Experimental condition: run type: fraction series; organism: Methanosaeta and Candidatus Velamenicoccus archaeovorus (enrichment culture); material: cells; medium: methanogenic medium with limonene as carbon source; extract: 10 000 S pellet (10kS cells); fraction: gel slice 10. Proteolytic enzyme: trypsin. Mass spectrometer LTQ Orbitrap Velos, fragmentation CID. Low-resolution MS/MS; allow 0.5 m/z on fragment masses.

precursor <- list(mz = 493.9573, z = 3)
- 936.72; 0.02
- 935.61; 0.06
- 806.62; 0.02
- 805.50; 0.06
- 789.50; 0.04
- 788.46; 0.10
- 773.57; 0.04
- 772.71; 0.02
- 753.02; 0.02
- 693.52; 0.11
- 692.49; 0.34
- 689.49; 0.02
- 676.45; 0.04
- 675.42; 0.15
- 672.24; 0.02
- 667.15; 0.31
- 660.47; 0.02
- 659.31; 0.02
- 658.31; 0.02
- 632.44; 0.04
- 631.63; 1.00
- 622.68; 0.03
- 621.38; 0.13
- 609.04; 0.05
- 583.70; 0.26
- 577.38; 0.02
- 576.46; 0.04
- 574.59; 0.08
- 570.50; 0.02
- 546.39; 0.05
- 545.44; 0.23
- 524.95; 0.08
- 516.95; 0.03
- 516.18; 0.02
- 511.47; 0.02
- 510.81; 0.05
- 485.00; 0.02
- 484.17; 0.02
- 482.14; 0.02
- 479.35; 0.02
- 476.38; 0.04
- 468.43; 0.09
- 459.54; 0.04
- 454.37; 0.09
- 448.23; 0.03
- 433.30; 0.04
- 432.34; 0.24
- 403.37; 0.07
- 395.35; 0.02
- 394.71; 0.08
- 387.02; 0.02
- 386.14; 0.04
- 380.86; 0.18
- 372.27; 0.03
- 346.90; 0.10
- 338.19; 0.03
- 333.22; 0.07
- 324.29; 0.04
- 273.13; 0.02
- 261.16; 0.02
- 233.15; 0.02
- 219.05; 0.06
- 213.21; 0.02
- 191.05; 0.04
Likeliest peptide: FANDKVLFLVSVK - almost certain, 99%
Molecular formula: C71H114N16O18 | Monoisotopic mass: 1478.8497 Da | Mass error: +0.2 ppm | Explained intensity: 64% | Cleavages seen: 8 of 12 | Residues whose order the peaks leave open: N3-D4, V10-K13
Peak annotations:
- 936.72; 0.02 [b8 isotope]
- 935.61; 0.06 [b8]
- 806.62; 0.02 [y7 isotope]
- 805.50; 0.06 [y7]
- 789.50; 0.04 [b7 isotope]
- 788.46; 0.10 [b7]
- 773.57; 0.04 [unassigned]
- 772.71; 0.02 [unassigned]
- 753.02; 0.02 [unassigned]
- 693.52; 0.11 [y6 isotope]
- 692.49; 0.34 [y6]
- 689.49; 0.02 [unassigned]
- 676.45; 0.04 [b6 isotope]
- 675.42; 0.15 [b6]
- 672.24; 0.02 [unassigned]
- 667.15; 0.31 [y12^2]
- 660.47; 0.02 [unassigned]
- 659.31; 0.02 [unassigned]
- 658.31; 0.02 [unassigned]
- 632.44; 0.04 [unassigned]
- 631.63; 1.00 [y11^2]
- 622.68; 0.03 [unassigned]
- 621.38; 0.13 [unassigned]
- 609.04; 0.05 [unassigned]
- 583.70; 0.26 [unassigned]
- 577.38; 0.02 [b5 isotope]
- 576.46; 0.04 [b5]
- 574.59; 0.08 [unassigned]
- 570.50; 0.02 [unassigned]
- 546.39; 0.05 [y5 isotope]
- 545.44; 0.23 [y5]
- 524.95; 0.08 [b9^2]
- 516.95; 0.03 [y9^2]
- 516.18; 0.02 [unassigned]
- 511.47; 0.02 [unassigned]
- 510.81; 0.05 [unassigned]
- 485.00; 0.02 [unassigned]
- 484.17; 0.02 [unassigned]
- 482.14; 0.02 [unassigned]
- 479.35; 0.02 [unassigned]
- 476.38; 0.04 [unassigned]
- 468.43; 0.09 [b8^2]
- 459.54; 0.04 [unassigned]
- 454.37; 0.09 [unassigned]
- 448.23; 0.03 [b4]
- 433.30; 0.04 [y4 isotope]
- 432.34; 0.24 [y4]
- 403.37; 0.07 [y7^2]
- 395.35; 0.02 [unassigned]
- 394.71; 0.08 [unassigned]
- 387.02; 0.02 [unassigned]
- 386.14; 0.04 [unassigned]
- 380.86; 0.18 [unassigned]
- 372.27; 0.03 [unassigned]
- 346.90; 0.10 [y6^2]
- 338.19; 0.03 [unassigned]
- 333.22; 0.07 [unassigned]
- 324.29; 0.04 [unassigned]
- 273.13; 0.02 [unassigned]
- 261.16; 0.02 [unassigned]
- 233.15; 0.02 [unassigned]
- 219.05; 0.06 [unassigned]
- 213.21; 0.02 [unassigned]
- 191.05; 0.04 [unassigned]